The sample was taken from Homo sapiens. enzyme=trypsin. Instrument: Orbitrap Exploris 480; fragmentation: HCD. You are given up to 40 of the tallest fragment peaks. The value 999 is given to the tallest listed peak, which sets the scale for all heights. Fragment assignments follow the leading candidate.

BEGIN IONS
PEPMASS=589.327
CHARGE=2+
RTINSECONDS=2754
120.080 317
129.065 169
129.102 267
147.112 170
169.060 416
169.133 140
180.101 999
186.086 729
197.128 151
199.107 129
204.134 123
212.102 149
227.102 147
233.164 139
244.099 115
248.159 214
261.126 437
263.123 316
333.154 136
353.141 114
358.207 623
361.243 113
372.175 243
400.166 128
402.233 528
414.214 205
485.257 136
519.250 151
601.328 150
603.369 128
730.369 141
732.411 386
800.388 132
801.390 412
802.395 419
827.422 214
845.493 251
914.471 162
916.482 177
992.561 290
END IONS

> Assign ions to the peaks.
y1 +K = 147.112, y2 +T = 248.159, y3 +I = 361.243, y5 +EL = 603.369, y6 +E = 732.411, y7 +I = 845.493, y8 +F = 992.561, b2 +GQ = 186.086, b3 +F = 333.154, y1-H2O = 129.102, b2-NH3 = 169.060, int. IEE = 372.175, int. IEEL = 485.257, imm F = 120.080

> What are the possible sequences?
GQFIEELITK
Confidence: probable, 90%
Likely interfering peptide: FMQTFVLAPEGSVPNK [z=3] - y3 = 358.207, y6 = 601.328, y7 = 730.369, y8 = 827.422